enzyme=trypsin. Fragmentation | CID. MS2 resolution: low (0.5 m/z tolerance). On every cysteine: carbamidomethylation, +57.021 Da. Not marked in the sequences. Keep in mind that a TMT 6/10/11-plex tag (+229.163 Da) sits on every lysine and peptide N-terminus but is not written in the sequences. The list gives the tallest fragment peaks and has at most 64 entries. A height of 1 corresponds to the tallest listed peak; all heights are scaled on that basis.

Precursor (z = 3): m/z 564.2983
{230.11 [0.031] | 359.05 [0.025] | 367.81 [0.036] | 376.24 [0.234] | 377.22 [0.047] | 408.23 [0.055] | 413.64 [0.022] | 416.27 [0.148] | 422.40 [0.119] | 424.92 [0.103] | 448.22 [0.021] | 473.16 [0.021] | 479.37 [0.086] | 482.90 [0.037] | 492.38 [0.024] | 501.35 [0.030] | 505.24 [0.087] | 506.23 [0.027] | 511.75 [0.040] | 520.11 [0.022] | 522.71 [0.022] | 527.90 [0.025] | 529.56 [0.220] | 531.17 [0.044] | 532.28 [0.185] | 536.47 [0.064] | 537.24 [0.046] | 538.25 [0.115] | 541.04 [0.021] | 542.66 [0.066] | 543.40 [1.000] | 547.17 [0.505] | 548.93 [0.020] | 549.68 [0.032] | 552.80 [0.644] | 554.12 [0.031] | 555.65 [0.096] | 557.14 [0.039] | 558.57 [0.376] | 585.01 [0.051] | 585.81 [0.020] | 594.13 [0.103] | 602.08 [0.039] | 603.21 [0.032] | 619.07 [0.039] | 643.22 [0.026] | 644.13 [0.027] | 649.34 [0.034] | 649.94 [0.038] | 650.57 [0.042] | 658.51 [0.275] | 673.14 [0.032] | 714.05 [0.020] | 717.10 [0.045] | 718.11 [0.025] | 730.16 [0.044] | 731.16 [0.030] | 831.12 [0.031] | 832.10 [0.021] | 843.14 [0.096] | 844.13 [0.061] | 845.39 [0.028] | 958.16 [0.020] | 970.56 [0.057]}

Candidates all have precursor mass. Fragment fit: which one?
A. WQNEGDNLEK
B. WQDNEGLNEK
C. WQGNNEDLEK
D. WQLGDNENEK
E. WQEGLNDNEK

Select E (WQEGLNDNEK). Series b and y, matched ions: 5 for A, 4 for B, 4 for C, 5 for D and 9 for E.

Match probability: 0.99
Peak annotations: 376.24 y1+, 377.22 y1+ M+1, 416.27 b1+, 422.40 b5++, 424.92 y5++, 479.37 b6++, 505.24 y2+, 506.23 y2+ M+1, 558.57 p-H2O+++, 594.13 b8++, 658.51 b9++